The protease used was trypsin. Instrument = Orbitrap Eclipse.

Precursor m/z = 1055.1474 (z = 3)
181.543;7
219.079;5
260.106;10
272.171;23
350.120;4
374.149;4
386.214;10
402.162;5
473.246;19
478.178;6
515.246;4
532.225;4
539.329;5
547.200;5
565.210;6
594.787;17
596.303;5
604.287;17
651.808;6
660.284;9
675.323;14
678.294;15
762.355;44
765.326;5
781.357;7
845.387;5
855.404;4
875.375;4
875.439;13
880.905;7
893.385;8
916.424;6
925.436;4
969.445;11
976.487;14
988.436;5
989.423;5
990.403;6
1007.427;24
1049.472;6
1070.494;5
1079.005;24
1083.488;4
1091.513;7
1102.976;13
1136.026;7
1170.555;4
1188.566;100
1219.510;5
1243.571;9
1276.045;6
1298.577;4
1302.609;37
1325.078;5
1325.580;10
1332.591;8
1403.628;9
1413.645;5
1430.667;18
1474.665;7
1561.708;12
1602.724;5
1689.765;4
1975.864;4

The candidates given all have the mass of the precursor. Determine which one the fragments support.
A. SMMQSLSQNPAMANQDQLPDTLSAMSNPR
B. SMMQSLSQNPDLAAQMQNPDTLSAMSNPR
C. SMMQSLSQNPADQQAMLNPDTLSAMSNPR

(B)

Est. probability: 0.99
What each peak is: 272.171 is y2, 386.214 is y3, 473.246 is y4, 604.287 is y5, 675.323 is y6, 762.355 is y7, 875.439 is y8, 976.487 is y9, 1091.513 is y10, 1188.566 is y11, 594.787 is y11++, 1302.609 is y12, 651.808 is y12++, 1430.667 is y13, 1561.708 is y14, 781.357 is y14++, 1689.765 is y15, 845.387 is y15++, 880.905 is y16++, 916.424 is y17++, 1079.005 is y20++, 1136.026 is y21++, 1243.571 is y23++, 219.079 is b2, 350.120 is b3, 478.178 is b4, 565.210 is b5, 678.294 is b6, 765.326 is b7, 893.385 is b8, 1007.427 is b9, 1219.510 is b11, 1332.591 is b12, 1403.628 is b13, 1474.665 is b14, 1602.724 is b15, 1975.864 is b18, 1170.555 is y11-H2O, 1413.645 is y13-NH3, 1070.494 is y20-NH3++, 547.200 is b5-H2O, 660.284 is b6-H2O, 875.375 is b8-H2O, 989.423 is b9-H2O, 990.403 is b9-NH3, 1049.472 is prec-NH3+++, 260.106 is internal-MQ, 374.149 is internal-MQN, 596.303 is internal-PDLAAQ